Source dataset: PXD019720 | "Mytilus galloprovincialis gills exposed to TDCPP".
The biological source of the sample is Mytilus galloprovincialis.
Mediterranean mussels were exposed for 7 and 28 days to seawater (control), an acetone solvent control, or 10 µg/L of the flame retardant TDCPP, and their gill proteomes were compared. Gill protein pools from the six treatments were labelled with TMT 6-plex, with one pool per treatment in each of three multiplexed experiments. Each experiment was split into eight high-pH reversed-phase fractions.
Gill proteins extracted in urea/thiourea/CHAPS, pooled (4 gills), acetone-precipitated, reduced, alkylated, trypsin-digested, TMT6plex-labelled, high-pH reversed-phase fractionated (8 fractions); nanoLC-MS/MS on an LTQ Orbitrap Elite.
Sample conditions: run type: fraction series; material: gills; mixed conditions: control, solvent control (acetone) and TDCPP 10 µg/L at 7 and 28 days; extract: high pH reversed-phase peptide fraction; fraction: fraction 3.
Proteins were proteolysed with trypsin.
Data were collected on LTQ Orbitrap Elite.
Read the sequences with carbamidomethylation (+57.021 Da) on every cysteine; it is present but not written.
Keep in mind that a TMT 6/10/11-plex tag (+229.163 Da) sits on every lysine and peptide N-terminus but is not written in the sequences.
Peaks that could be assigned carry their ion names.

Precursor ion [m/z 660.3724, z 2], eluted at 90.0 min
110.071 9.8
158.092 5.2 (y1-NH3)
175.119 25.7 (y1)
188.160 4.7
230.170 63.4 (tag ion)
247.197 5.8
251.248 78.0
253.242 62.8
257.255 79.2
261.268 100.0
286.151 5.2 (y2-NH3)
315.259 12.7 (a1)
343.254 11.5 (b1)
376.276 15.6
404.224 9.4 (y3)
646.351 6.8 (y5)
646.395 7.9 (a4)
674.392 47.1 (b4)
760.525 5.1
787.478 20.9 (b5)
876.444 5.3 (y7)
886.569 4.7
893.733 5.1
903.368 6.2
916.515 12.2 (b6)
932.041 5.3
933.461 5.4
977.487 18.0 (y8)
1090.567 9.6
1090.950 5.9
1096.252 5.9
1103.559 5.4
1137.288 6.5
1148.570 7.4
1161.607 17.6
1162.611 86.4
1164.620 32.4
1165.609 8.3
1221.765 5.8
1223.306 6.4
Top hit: LTTELETQR
Probability correct: 0.99
Could also be: n/a
Mods: only the fixed ones
Chemical formula: C53[13C]4H99N14[15N]O20
Intensity explained: 30%
Bonds covered: 6 of 8
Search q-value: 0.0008
From protein: Uncharacterized protein (MGAL_10B026829, A0A8B6HMS4)
Position in protein: 719-727